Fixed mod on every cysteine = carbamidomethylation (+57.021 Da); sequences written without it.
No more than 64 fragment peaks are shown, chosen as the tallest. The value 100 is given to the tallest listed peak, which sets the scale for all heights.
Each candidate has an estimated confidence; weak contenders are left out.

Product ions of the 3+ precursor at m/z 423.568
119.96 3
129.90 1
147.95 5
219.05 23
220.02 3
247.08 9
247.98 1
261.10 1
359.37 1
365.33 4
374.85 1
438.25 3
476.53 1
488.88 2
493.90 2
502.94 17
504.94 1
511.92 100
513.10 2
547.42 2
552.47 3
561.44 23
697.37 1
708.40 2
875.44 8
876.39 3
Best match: FVADKTKFALE
Est. probability: 99%
Other possibilities: n/a
Modifications: none
Molecular formula: C60H93N13O17
Calculated mass: 1267.6812 Da
Bonds covered: 4 of 10
Organism: Schizosaccharomyces pombe
Measured neutral mass: 1267.682 Da
Identified fragments: y1 = 147.95; a2 = 219.05; b2 = 247.08; y2 = 261.10; y9-H2O(2+) = 502.94; y9(2+) = 511.92; y10(2+) or b10(2+) = 561.44; y6 = 708.40

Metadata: Source species: Schizosaccharomyces pombe OY26. Cells lysed in RIPA with protease inhibitors, short in-gel run on 4-12% Bis-Tris gel, reduction/alkylation, in-gel digestion (AspN or GluC, 16 h), C18 StageTip desalting; nanoLC C18 110 min gradient, Orbitrap Elite, top-20 CID in ion trap. The sample: strain: oy26; material: whole cell lysate; extract: in-gel digest with GluC. Protease: Glu-C. Measured on LTQ Orbitrap Elite (CID). The fragment scans are low resolution (about ±0.5 m/z).